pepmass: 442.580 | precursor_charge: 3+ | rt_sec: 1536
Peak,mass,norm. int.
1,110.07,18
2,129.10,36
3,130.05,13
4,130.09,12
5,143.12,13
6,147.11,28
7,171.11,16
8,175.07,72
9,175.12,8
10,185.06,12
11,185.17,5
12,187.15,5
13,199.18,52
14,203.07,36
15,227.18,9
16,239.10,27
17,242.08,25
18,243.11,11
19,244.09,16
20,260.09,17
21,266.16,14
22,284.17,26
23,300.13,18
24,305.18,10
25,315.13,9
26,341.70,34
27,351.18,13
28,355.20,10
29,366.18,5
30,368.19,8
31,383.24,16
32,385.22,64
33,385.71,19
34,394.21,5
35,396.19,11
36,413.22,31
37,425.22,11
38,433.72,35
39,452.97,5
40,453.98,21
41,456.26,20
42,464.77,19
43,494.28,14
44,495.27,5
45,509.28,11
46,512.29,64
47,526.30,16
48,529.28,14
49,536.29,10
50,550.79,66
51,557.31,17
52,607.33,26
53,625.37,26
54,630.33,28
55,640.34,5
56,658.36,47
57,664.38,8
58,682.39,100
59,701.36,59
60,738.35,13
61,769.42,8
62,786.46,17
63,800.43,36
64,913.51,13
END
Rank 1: IGNQLVATSHTGK
Probability: 99%
Modified residues: none
Elemental formula: C56H96N18O19
Calculated mass: 1324.7099 Da
Matched intensity: 33%
Cleavages seen: 8 of 12
Neutral mass: 1324.718 Da
Stretches of unproven order: I1-G2, N3-Q4, S9-H10, T11-G12
Interpreted peaks: 147.11 -> y1, 305.18 -> y3, 529.28 -> y5, 630.33 -> y6, 701.36 -> y7, 800.43 -> y8, 913.51 -> y9, 171.11 -> b2, 413.22 -> b4, 526.30 -> b5, 625.37 -> b6, 129.10 -> y1-H2O, 130.09 -> y1-NH3, 425.22 -> y4-NH3, 512.29 -> y10-H2O²⁺, 396.19 -> b4-NH3, 509.28 -> b5-NH3, 143.12 -> a2, 300.13 -> internal-GNQ, 110.07 -> imm. H
Probably co-isolated: DSGLEVHK [z=2] - 203.07 -> b2, 260.09 -> b3, 284.17 -> y2, 383.24 -> y3, 682.39 -> y6, 738.35 -> b7

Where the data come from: Sample organism: Homo sapiens. Frag. method: HCD.